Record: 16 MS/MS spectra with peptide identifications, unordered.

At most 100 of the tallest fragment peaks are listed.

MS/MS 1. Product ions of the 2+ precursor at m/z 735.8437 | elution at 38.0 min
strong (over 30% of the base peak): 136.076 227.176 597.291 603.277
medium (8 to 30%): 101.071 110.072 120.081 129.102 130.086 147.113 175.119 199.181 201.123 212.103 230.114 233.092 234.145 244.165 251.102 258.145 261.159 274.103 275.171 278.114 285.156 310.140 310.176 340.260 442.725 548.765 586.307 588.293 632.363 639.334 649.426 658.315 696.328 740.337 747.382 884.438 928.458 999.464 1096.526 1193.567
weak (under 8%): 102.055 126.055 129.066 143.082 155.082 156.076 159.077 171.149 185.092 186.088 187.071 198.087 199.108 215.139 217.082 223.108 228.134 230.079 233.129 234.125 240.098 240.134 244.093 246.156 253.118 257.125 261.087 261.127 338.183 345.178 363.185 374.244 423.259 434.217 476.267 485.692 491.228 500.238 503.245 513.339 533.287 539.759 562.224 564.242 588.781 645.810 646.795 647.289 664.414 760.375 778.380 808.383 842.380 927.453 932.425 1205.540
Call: YNPPDHDVVAMGR (prob. 99%)
Mods: none
Organism: Drosophila melanogaster
What each peak is: 110.072: imm(H), 136.076: imm(Y), 175.119: y1, 261.087: b2-NH3, 278.114: b2, 310.140: int(PPD), 363.185: y3, 434.217: y4, 442.725: y8^2, 491.228: y9-H2O^2, 500.238: y9^2, 533.287: y5, 539.759: y10-H2O^2, 548.765: y10^2, 562.224: int(PPDHD), 564.242: int(PDHDV), 588.781: y11-NH3^2, 597.291: y11^2, 747.382: y7, 884.438: y8, 999.464: y9, 1096.526: y10, 1193.567: y11

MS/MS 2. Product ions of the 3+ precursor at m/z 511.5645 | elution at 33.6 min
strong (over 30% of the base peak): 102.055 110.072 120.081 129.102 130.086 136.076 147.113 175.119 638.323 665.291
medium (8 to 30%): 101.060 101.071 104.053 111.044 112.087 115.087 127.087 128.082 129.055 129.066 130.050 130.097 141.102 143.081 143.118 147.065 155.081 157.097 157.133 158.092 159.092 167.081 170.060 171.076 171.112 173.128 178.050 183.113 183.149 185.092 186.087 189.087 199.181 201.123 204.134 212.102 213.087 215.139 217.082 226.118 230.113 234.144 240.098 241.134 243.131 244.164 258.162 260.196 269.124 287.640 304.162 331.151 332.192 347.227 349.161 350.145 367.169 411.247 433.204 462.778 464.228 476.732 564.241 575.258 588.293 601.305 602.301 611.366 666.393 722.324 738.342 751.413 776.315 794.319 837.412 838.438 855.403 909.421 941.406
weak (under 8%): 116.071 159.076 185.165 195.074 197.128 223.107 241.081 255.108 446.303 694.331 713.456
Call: QTHPQFETMEER (prob. 99%)
Mods: none
What each peak is: 101.071: a1, 102.055: imm(E), 104.053: imm(M), 110.072: imm(H), 112.087: imm(R-NH3), 120.081: imm(F), 158.092: y1-NH3, 175.119: y1, 212.102: b2-H2O, 213.087: b2-NH3, 230.113: b2, 287.640: b5-H2O^2, 304.162: y2, 349.161: b3-H2O, 350.145: b3-NH3, 367.169: b3, 433.204: y3, 464.228: b4, 564.241: y4, 575.258: b5-NH3, 665.291: y5, 722.324: b6-NH3, 776.315: y6-H2O, 794.319: y6, 941.406: y7

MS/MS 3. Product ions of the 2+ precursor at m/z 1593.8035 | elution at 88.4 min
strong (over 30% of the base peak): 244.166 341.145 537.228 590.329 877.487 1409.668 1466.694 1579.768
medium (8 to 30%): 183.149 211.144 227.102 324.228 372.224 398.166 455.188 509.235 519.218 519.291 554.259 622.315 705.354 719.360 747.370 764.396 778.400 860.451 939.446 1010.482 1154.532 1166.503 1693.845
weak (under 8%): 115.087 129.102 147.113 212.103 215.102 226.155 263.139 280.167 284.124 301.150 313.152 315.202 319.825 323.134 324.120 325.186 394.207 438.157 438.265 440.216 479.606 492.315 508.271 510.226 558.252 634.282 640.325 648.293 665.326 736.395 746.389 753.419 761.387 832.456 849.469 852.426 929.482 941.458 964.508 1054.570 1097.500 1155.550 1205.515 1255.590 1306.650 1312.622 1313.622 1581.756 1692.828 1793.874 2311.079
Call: VGGPENPLLSGGDLSTIIGPGTGSASFDAFGAPK (prob. 99%)
Mods: none
Organism: Drosophila melanogaster
What each peak is: 129.102: a2, 147.113: y1, 183.149: int(PL-CO), 211.144: int(PL), 212.103: int(NP), 226.155: y2-H2O, 227.102: int(PE), 244.166: y2, 284.124: int(GPE), 313.152: int(GPGT), 315.202: y3, 323.134: int(PEN-H2O), 324.228: int(PLL), 325.186: int(NPL), 341.145: int(PEN), 372.224: y4, 398.166: int(GPEN), 440.216: b5, 519.291: y5, 537.228: b6-NH3, 554.259: b6, 590.329: y6, 634.282: b7-NH3, 705.354: y7, 736.395: a8, 746.389: b8-H2O, 747.370: b8-NH3, 764.396: b8, 852.426: y8, 860.451: b9-NH3, 877.487: b9, 939.446: y9, 964.508: b10, 1010.482: y10, 1154.532: y12, 1155.550: y25^2, 1255.590: y13, 1306.650: b14, 1312.622: y14, 1313.622: y14 isotope, 1409.668: y15, 1466.694: y16, 1579.768: y17, 1692.828: y18, 1693.845: y18 isotope, 1793.874: y19

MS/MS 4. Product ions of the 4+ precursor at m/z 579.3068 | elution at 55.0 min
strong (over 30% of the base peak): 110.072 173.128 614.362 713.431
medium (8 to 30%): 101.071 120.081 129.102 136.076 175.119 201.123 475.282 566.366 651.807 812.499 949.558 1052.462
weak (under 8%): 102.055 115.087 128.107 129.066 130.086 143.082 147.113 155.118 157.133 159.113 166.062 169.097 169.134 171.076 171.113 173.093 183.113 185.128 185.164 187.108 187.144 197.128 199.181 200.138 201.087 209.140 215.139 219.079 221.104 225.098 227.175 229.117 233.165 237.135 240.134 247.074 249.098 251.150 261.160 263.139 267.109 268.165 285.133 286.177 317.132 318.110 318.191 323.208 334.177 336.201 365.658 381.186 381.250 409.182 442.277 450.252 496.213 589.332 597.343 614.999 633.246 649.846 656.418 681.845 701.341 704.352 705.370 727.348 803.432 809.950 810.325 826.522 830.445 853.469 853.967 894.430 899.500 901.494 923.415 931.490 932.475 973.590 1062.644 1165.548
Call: TVAAEHSAQDLEIHVVPTLQR (prob. 99%)
Mods: none
Organism: Drosophila melanogaster
What each peak is: 101.071: imm(Q), 102.055: imm(E), 110.072: imm(H), 115.087: int(AA-CO), 143.082: int(AA), 169.134: int(VP-CO), 171.113: int(VA), 173.093: int(AE-CO), 173.128: a2, 175.119: y1, 183.113: b2-H2O, 187.144: int(TL-CO), 197.128: int(VP), 201.087: int(AE), 201.123: b2, 209.140: int(HV-CO), 215.139: int(TL), 225.098: int(HS), 229.117: int(DL), 237.135: int(HV), 249.098: int(EH-H2O), 251.150: int(IH), 267.109: int(EH), 336.201: int(HVV), 409.182: int(AAEH), 475.282: y8^2, 614.362: y5, 614.999: y16^3, 705.370: y19^3, 713.431: y6, 809.950: y14^2, 812.499: y7, 853.469: y15^2, 853.967: y15^2 isotope, 949.558: y8, 1062.644: y9

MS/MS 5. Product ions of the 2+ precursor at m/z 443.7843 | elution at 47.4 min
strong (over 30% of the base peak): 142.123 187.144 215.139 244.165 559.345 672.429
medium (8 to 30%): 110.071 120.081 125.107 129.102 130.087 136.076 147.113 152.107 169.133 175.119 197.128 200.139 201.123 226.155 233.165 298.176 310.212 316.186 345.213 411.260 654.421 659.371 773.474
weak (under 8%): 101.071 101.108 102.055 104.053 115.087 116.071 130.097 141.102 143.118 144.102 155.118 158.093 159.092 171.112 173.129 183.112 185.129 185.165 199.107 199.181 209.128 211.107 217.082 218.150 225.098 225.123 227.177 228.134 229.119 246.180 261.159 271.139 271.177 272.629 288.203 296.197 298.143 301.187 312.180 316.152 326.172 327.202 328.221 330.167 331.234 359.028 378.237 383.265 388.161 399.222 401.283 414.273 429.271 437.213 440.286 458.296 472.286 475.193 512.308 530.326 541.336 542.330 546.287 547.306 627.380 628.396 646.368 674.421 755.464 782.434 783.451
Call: LTLEVLAK (prob. 99%)
Mods: none
What each peak is: 101.108: imm(K), 102.055: imm(E), 129.102: y1-H2O, 130.087: y1-NH3, 147.113: y1, 187.144: a2, 197.128: b2-H2O, 200.139: y2-H2O, 201.123: y2-NH3, 215.139: b2, 218.150: y2, 310.212: b3-H2O, 328.221: b3, 331.234: y3, 378.237: y7-H2O^2, 541.336: y5-H2O, 559.345: y5, 654.421: y6-H2O, 672.429: y6, 755.464: y7-H2O, 773.474: y7

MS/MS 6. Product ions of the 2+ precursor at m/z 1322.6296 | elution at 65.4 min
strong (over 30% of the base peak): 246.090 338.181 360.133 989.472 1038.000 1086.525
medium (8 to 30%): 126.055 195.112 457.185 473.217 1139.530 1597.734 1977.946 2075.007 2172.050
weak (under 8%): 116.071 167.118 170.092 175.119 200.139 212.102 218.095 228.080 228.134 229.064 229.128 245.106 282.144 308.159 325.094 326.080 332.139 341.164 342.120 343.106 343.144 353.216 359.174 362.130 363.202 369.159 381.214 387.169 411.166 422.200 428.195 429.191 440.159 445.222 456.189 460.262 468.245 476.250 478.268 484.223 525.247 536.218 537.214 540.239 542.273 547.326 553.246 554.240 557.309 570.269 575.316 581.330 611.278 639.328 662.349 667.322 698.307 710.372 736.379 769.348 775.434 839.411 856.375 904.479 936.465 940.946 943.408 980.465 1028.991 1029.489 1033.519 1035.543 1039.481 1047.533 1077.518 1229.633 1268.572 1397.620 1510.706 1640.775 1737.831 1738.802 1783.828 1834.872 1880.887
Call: NMNLPPPPSVSIEEPVSSASASDYR (prob. 99%)
Mods: none
What each peak is: 167.118: int(PP-CO), 175.119: y1, 195.112: int(PP), 200.139: int(NL-CO), 218.095: a2, 228.080: b2-H2O, 228.134: int(NL), 229.064: b2-NH3, 246.090: b2, 282.144: int(PPS), 332.139: a3, 338.181: y2, 342.120: b3-H2O, 343.106: b3-NH3, 359.174: int(MNL), 360.133: b3, 381.214: int(PPSV), 445.222: a4, 456.189: b4-NH3, 468.245: int(PPSVS), 473.217: b4, 476.250: int(PPPPS), 478.268: int(PPPSV), 540.239: y4, 542.273: a5, 553.246: b5-NH3, 570.269: b5, 575.316: int(PPPPSV), 581.330: int(PPSVSI), 611.278: y5, 639.328: a6, 667.322: b6, 698.307: y6, 769.348: y7, 856.375: y8, 940.946: y18^2, 943.408: y9, 980.465: y19-H2O^2, 989.472: y19^2, 1028.991: y20-H2O^2, 1029.489: y20-NH3^2, 1038.000: y20^2, 1047.533: b10, 1077.518: y21-H2O^2, 1086.525: y21^2, 1139.530: y11, 1229.633: b12-H2O, 1268.572: y12, 1397.620: y13, 1510.706: y14, 1597.734: y15, 1783.828: y17, 1880.887: y18, 1977.946: y19, 2075.007: y20, 2172.050: y21

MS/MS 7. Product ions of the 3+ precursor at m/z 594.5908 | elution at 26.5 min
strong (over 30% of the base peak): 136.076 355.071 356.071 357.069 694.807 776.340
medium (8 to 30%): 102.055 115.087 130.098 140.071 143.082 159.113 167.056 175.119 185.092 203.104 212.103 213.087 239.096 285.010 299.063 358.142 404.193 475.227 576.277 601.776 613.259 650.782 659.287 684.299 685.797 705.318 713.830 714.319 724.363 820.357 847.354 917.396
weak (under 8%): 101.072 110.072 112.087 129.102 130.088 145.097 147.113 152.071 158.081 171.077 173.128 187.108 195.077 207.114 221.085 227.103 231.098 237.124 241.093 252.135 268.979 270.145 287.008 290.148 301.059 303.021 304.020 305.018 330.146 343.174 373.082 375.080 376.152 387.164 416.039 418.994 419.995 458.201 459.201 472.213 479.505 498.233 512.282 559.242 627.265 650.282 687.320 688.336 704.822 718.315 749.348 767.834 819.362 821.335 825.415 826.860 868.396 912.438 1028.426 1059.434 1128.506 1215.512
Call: ETYADREPDETANDR (prob. 99%)
Mods: none
What each peak is: 102.055: a1, 112.087: imm(R-NH3), 136.076: imm(Y), 175.119: y1, 203.104: a2, 213.087: b2-H2O, 227.103: int(EP), 231.098: b2, 290.148: y2, 343.174: int(ADR), 376.152: b3-H2O, 387.164: y3-NH3, 404.193: y3, 458.201: y4-NH3, 459.201: y8^2, 472.213: int(ADRE), 475.227: y4, 498.233: int(DREP), 559.242: y5-NH3, 576.277: y5, 601.776: y10^2, 650.282: y11-H2O^2, 650.782: y11-NH3^2, 659.287: y11^2, 685.797: y12-H2O^2, 694.807: y12^2, 705.318: y6, 718.315: b6-H2O, 767.834: y13-NH3^2, 776.340: y13^2, 820.357: y7, 826.860: y14^2, 847.354: b7-H2O, 917.396: y8, 1028.426: y9-H2O, 1059.434: b9-H2O

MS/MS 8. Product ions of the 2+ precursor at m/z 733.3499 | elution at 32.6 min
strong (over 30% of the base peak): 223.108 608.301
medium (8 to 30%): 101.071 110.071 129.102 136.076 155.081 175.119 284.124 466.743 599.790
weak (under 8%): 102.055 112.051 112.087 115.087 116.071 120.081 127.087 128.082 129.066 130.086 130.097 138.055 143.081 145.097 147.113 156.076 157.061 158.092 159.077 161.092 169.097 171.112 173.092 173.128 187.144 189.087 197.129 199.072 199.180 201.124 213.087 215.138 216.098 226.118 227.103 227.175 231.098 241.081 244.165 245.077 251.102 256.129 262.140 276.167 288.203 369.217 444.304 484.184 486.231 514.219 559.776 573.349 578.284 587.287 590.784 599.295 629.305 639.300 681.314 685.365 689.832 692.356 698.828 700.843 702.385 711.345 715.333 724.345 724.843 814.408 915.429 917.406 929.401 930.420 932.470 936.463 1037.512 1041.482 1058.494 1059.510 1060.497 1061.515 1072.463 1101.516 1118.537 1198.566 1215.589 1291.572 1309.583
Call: SYPGETEEELRR (prob. 99%)
Mods: none
What each peak is: 102.055: imm(E), 112.087: imm(R-NH3), 127.087: int(PG-CO), 136.076: imm(Y), 155.081: int(PG), 158.092: y1-NH3, 175.119: y1, 213.087: int(ET-H2O), 223.108: a2, 231.098: int(ET), 251.102: b2, 284.124: int(PGE), 444.304: y3, 466.743: y7^2, 559.776: y9^2, 573.349: y4, 599.295: y10-H2O^2, 599.790: y10-NH3^2, 608.301: y10^2, 681.314: y11-NH3^2, 685.365: y5-NH3, 689.832: y11^2, 702.385: y5, 724.345: prec-H2O^2, 724.843: prec-NH3^2, 814.408: y6-NH3, 932.470: y7, 1061.515: y8, 1101.516: y9-NH3, 1118.537: y9, 1198.566: y10-NH3, 1215.589: y10, 1291.572: b11

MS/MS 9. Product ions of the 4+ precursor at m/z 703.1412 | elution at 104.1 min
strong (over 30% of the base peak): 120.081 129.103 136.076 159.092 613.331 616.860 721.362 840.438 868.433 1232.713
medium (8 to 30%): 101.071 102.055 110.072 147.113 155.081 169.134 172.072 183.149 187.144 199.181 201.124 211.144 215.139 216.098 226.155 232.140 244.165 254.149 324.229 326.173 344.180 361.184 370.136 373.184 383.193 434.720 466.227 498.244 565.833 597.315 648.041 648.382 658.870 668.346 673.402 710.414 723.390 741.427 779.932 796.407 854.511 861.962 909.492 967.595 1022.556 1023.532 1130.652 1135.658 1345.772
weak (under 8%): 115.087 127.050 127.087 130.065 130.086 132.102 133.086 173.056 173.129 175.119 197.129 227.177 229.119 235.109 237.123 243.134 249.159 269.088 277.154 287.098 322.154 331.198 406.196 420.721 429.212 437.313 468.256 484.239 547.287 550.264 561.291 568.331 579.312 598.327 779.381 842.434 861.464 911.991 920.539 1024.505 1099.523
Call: SERPPPGFPGVETILPLLLQAVHEGR (prob. 99%)
Mods: none
Organism: Drosophila melanogaster
What each peak is: 101.071: imm(Q), 102.055: imm(E), 110.072: imm(H), 120.081: imm(F), 127.087: int(PG-CO), 155.081: int(PG), 175.119: y1, 183.149: int(LP-CO), 187.144: int(TI-CO), 197.129: int(TI-H2O), 199.181: int(IL-CO), 201.124: int(VE-CO), 211.144: int(LP), 215.139: int(TI), 227.177: int(IL), 229.119: int(VE), 232.140: y2, 254.149: int(PGV), 324.229: int(ILP), 326.173: int(ETI-H2O), 344.180: int(ETI), 361.184: y3, 373.184: b3, 383.193: int(PGVE), 434.720: b8^2, 437.313: int(ILPL), 484.239: int(PGVET), 498.244: y4, 550.264: b5-NH3, 561.291: b11^2, 568.331: y10^2, 597.315: y5, 616.860: y11^2, 648.041: y18^3, 668.346: y6, 673.402: y12^2, 721.362: b7, 779.381: y7-NH3, 796.407: y7, 840.438: a8, 868.433: b8, 909.492: y8, 1135.658: y10, 1232.713: y11

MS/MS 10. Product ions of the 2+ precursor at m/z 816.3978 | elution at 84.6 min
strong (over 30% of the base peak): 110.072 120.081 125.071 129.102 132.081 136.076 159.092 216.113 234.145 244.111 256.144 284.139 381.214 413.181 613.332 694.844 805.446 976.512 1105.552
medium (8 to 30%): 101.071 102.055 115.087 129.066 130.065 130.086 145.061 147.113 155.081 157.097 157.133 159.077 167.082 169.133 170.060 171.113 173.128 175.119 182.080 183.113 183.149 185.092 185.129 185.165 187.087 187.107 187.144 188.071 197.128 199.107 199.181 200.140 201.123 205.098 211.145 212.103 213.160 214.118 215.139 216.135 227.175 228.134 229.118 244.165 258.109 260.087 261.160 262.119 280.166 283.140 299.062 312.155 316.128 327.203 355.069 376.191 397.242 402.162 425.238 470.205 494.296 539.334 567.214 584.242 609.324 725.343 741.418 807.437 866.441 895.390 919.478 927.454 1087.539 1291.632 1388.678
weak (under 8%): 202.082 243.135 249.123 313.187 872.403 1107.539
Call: GWPWEGNPVDIFSK (prob. 99%)
Mods: none
Organism: Drosophila melanogaster
What each peak is: 102.055: imm(E), 120.081: imm(F), 129.102: y1-H2O, 130.086: y1-NH3, 147.113: y1, 159.092: imm(W), 216.113: a2, 216.135: y2-H2O, 234.145: y2, 244.111: b2, 312.155: int(PVD), 381.214: y3, 413.181: int(PWE), 425.238: int(PVDI), 470.205: int(PWEG), 494.296: y4, 609.324: y5, 694.844: y12^2, 805.446: y7, 919.478: y8, 976.512: y9, 1087.539: y10-H2O, 1105.552: y10, 1291.632: y11, 1388.678: y12

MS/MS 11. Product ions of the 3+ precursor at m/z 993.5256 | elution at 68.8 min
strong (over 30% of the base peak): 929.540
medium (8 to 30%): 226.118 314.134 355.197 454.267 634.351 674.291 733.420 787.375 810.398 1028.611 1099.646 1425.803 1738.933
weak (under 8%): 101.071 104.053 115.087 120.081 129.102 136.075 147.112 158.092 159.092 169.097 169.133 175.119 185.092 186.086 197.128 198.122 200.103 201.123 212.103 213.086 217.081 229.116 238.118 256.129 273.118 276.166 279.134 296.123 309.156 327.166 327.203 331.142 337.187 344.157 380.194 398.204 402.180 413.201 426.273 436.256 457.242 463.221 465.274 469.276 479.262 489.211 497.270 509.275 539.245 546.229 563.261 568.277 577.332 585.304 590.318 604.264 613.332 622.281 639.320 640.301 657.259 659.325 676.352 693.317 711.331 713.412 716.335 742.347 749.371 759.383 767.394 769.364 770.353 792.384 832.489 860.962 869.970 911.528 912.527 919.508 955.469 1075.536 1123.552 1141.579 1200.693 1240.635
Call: AMQASGQIPASVVPDTPQTAVPVVGSTITR (prob. 99%)
Mods: none
Organism: Drosophila melanogaster
What each peak is: 101.071: imm(Q), 104.053: imm(M), 158.092: y1-NH3, 169.097: int(PA), 169.133: int(VP-CO), 175.119: y1, 185.092: int(PD-CO), 186.086: int(GQ), 197.128: int(VP), 198.122: int(PQ-CO), 200.103: int(QA), 213.086: int(PD), 217.081: int(DT), 226.118: int(PQ), 238.118: int(PAS-H2O), 256.129: int(PAS), 273.118: int(SGQ), 276.166: y2, 296.123: int(PDT-H2O), 309.156: int(TPQ-H2O), 314.134: int(PDT), 327.166: int(TPQ), 331.142: b3, 344.157: int(QASG), 355.197: int(PASV), 398.204: int(PQTA), 402.180: b4, 413.201: int(VPDT), 454.267: int(PASVV), 465.274: y9^2, 489.211: b5, 497.270: int(PQTAV), 539.245: int(PDTPQ), 546.229: b6, 577.332: y5, 634.351: y6, 657.259: b7-NH3, 674.291: b7, 713.412: y14^2, 733.420: y7, 759.383: a8, 769.364: b8-H2O, 770.353: b8-NH3, 787.375: b8, 832.489: y8, 860.962: y17-H2O^2, 869.970: y17^2, 911.528: y9-H2O, 912.527: y9-H2O isotope, 919.508: y18^2, 929.540: y9, 955.469: b10, 1028.611: y10, 1099.646: y11, 1123.552: b12-H2O, 1200.693: y12, 1240.635: b13, 1425.803: y14, 1738.933: y17

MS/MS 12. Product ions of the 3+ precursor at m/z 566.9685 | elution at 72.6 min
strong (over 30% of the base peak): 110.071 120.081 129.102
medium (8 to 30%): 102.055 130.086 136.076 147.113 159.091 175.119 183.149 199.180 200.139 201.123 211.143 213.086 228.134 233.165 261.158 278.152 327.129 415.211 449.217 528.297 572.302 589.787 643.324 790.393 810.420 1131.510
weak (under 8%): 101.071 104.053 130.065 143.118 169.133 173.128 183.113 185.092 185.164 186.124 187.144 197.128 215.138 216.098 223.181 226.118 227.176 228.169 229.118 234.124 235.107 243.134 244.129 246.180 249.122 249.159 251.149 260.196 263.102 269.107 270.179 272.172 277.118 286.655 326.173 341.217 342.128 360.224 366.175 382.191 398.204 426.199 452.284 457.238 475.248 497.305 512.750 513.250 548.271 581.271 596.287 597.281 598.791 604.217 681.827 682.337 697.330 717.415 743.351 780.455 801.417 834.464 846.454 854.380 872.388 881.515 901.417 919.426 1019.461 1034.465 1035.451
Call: VKLNLPDEFDLHMK (prob. 99%)
Mods: none
Organism: Drosophila melanogaster
What each peak is: 102.055: imm(E), 104.053: imm(M), 110.071: imm(H), 120.081: imm(F), 129.102: y1-H2O, 130.086: y1-NH3, 147.113: y1, 211.143: b2-NH3, 228.169: b2, 278.152: y2, 326.173: int(LPD), 341.217: int(LNL), 342.128: int(PDE), 366.175: int(DLH), 382.191: int(LHM), 415.211: y3, 528.297: y4, 643.324: y5, 780.455: b7, 790.393: y6, 901.417: y7-H2O, 919.426: y7, 1034.465: y8, 1131.510: y9

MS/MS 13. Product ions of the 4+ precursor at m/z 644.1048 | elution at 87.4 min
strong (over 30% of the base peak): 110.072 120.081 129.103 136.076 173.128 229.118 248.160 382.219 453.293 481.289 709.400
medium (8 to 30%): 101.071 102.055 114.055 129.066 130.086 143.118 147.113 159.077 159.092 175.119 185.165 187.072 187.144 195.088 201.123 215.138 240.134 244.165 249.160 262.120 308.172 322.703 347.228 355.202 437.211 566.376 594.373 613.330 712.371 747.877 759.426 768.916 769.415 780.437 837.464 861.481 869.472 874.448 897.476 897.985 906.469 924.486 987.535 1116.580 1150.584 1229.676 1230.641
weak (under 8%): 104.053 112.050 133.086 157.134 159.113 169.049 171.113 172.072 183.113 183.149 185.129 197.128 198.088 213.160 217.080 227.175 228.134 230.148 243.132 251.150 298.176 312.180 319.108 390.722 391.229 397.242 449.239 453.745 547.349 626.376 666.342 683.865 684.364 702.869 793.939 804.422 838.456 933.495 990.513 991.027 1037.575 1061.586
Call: RPGAVLDAGSLLGHLELDDPSLVTK (prob. 99%)
Mods: none
Organism: Drosophila melanogaster
What each peak is: 101.071: int(GA-CO), 102.055: imm(E), 110.072: imm(H), 129.066: int(GA), 129.103: y1-H2O, 130.086: y1-NH3, 143.118: int(AV-CO), 147.113: y1, 159.077: int(DA-CO), 171.113: int(AV), 173.128: int(SL-CO), 183.113: int(SL-H2O), 185.165: int(VL-CO), 187.072: int(DA), 195.088: int(GH), 201.123: int(SL), 213.160: int(VL), 215.138: int(LE-CO), 227.175: int(LL), 228.134: int(GAV), 229.118: int(LD), 230.148: y2-H2O, 243.132: int(LE), 248.160: y2, 251.150: int(HL), 298.176: int(PSL), 308.172: int(LGH), 322.703: y6^2, 347.228: y3, 355.202: b7^2, 382.219: b4, 390.722: b8^2, 397.242: int(PSLV), 437.211: int(GHLE), 453.293: a5, 453.745: b10-H2O^2, 481.289: b5, 547.349: y5, 566.376: a6, 594.373: b6, 683.865: y12^2, 684.364: y12^2 isotope, 709.400: b7, 712.371: y13^2, 759.426: y7, 768.916: y14^2, 769.415: y14^2 isotope, 780.437: b8, 793.939: b16^2, 837.464: b9, 874.448: y8, 924.486: b10, 987.535: y9, 990.513: y19^2, 1037.575: b11, 1116.580: y10, 1229.676: y11

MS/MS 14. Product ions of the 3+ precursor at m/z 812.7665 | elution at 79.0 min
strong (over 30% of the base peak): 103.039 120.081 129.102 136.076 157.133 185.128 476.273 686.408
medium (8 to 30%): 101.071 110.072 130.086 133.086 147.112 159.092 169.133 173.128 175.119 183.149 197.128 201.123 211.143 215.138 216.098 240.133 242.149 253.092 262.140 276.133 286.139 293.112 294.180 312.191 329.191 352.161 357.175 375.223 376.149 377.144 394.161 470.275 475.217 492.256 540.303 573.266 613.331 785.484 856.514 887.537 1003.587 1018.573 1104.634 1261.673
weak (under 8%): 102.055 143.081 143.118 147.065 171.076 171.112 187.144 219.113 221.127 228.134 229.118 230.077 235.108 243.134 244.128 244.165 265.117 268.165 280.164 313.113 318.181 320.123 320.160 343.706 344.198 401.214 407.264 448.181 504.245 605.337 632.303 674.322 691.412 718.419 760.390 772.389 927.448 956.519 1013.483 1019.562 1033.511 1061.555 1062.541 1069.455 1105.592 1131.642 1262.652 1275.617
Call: ALGDFQKPVFNDTFAVPITLDK (prob. 99%)
Mods: none
Organism: Drosophila melanogaster
What each peak is: 101.071: imm(Q), 120.081: imm(F), 129.102: y1-H2O, 130.086: y1-NH3, 143.118: int(LG-CO), 147.112: y1, 157.133: a2, 169.133: int(PV-CO), 171.112: int(LG), 183.149: int(PI-CO), 185.128: b2, 187.144: int(IT-CO), 197.128: int(PV), 201.123: int(LD-CO), 211.143: int(PI), 215.138: int(IT), 219.113: int(FA), 229.118: int(LD), 230.077: int(ND), 242.149: b3, 244.128: y2-H2O, 262.140: y2, 268.165: int(AVP), 276.133: int(FQ), 286.139: int(LGD), 294.180: int(PIT-H2O), 312.191: int(PIT), 318.181: int(FAV), 320.123: int(GDF), 320.160: int(TFA), 343.706: y6^2, 344.198: int(PVF), 357.175: b4, 375.223: y3, 377.144: int(FND), 448.181: int(GDFQ), 476.273: y4, 504.245: b5, 540.303: int(PITLD), 573.266: int(PVFND), 632.303: b6, 686.408: y6, 760.390: b7, 785.484: y7, 856.514: y8, 956.519: b9, 1003.587: y9, 1104.634: y10

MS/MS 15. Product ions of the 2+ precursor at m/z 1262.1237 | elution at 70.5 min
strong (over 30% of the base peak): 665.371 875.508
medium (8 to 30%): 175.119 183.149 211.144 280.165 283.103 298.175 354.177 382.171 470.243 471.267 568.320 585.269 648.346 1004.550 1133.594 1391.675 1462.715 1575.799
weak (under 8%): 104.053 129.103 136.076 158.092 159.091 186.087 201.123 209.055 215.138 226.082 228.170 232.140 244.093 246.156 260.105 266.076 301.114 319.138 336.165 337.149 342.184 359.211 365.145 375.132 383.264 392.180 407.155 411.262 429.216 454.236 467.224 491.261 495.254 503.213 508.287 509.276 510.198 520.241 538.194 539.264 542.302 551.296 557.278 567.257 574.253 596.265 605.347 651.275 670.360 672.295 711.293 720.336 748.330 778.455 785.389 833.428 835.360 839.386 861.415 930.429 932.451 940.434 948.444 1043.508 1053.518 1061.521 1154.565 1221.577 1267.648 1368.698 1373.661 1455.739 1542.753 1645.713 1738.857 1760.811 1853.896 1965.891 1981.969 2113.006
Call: LSPIMQDYIAEEEEPLPPPQAR (prob. 99%)
Mods: none
Organism: Drosophila melanogaster
What each peak is: 104.053: imm(M), 136.076: imm(Y), 158.092: y1-NH3, 175.119: y1, 183.149: int(PI-CO), 201.123: b2, 211.144: int(PI), 244.093: int(QD), 246.156: y2, 260.105: int(MQ), 280.165: b3-H2O, 298.175: b3, 342.184: int(PIM), 375.132: int(MQD), 383.264: a4, 392.180: int(DYI), 407.155: int(QDY), 411.262: b4, 429.216: int(SPIM), 454.236: y4-NH3, 470.243: int(PIMQ), 471.267: y4, 491.261: int(PPPQA), 520.241: int(QDYI), 538.194: int(MQDY), 542.302: b5, 551.296: y5-NH3, 568.320: y5, 585.269: int(PIMQD), 648.346: y6-NH3, 665.371: y6, 670.360: b6, 748.330: int(PIMQDY), 778.455: y7, 785.389: b7, 861.415: y15-NH3^2, 875.508: y8, 930.429: b8-H2O, 948.444: b8, 1004.550: y9, 1061.521: b9, 1133.594: y10, 1373.661: y12-H2O, 1391.675: y12, 1462.715: y13, 1575.799: y14, 1738.857: y15, 1853.896: y16, 2113.006: y18

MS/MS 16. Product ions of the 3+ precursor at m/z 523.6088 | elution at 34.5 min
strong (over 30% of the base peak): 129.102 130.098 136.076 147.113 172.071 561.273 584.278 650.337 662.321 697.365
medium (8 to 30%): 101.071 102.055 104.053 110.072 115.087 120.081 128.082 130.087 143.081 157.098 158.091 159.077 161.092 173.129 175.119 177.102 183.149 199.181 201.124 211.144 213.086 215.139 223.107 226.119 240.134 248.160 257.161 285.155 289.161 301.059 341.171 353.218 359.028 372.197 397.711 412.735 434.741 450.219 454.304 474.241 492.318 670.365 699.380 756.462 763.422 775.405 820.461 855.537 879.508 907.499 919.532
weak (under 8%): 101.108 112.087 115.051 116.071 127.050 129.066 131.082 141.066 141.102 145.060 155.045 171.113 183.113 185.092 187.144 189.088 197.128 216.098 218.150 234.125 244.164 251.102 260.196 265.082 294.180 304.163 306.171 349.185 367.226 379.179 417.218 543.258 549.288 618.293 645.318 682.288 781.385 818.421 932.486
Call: SQRPDLPITSGQGGR (prob. 99%)
Mods: none
Organism: Drosophila melanogaster
What each peak is: 101.071: imm(Q), 112.087: imm(R-NH3), 158.091: y1-NH3, 175.119: y1, 216.098: b2, 289.161: y3, 349.185: b6^2, 372.197: b3, 397.711: b7^2, 417.218: y4, 474.241: y5, 543.258: y6-H2O, 561.273: y6, 584.278: b5, 662.321: y7, 697.365: b6, 775.405: y8, 879.508: a8, 907.499: b8

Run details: Sampled organism(s): Drosophila melanogaster. Protein cleavage by trypsin. Fragmentation by HCD; spectra measured on Q Exactive.